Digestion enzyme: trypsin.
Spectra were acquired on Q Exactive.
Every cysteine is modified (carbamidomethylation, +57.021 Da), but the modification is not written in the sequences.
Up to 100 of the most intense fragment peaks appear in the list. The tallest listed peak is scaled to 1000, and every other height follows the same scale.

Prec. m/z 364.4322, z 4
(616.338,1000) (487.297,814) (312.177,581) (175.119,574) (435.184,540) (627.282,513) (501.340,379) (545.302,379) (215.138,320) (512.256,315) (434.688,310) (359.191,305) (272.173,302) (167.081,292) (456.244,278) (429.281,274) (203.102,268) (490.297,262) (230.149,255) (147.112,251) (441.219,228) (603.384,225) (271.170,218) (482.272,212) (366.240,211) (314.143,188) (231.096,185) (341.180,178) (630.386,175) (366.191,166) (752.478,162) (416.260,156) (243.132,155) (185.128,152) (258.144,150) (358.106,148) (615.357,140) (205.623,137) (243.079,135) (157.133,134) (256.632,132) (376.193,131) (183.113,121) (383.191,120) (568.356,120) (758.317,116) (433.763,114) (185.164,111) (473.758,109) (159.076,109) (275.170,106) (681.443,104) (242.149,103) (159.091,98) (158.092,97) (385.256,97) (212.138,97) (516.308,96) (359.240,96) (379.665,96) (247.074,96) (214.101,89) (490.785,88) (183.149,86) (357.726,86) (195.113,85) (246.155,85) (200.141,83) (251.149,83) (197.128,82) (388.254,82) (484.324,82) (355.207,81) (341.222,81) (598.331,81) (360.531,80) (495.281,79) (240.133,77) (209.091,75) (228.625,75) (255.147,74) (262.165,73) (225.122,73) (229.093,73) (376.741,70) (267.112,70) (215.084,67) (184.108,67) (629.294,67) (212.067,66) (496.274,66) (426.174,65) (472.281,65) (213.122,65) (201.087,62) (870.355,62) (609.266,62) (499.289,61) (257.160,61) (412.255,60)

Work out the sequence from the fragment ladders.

The precursor sits at m/z 364.4322 with charge 4+, so the neutral mass is 1453.700 Da.

The y ions, taken from the C-terminus, build up from water plus a proton (19.018):
y1 175.119: +156.101 = R
y2 312.177: +137.058 = H
y3 441.219: +129.042 = E
y4 512.256: +71.037 = A
y5 627.282: +115.026 = D
y6 758.317: +131.035 = M
MH+ - last y ion: 696.39 = a gap (residues unknown)

b series, reading in from the N-terminus, initial value a proton (1.007):
b2 230.149: +229.142 = possibly K + T
b3 359.191: +129.042 = E
b4 456.244: +97.053 = P

The complement of y 758.317 lies 241.15 from b 456.244: possibly L/I + Q

From these steps alone: [229.142]EP[241.15]MDAEHR.

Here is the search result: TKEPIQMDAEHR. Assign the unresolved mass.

- TK: calculated 229.143, observed 229.142
- IQ: calculated 241.143, observed 241.15
Whole peptide: calculated 1453.698 Da, measured 1453.700.

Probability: 99%
Ions assigned: 175.119 is y1, 312.177 is y2, 441.219 is y3, 512.256 is y4, 256.632 is y4 2+, 627.282 is y5, 314.143 is y5 2+, 758.317 is y6, 379.665 is y6 2+, 230.149 is b2, 359.191 is b3, 456.244 is b4, 228.625 is b4 2+, 158.092 is y1-NH3, 609.266 is y5-H2O, 434.688 is y7-H2O 2+, 435.184 is y7-NH3 2+, 212.138 is b2-H2O, 213.122 is b2-NH3, 341.180 is b3-H2O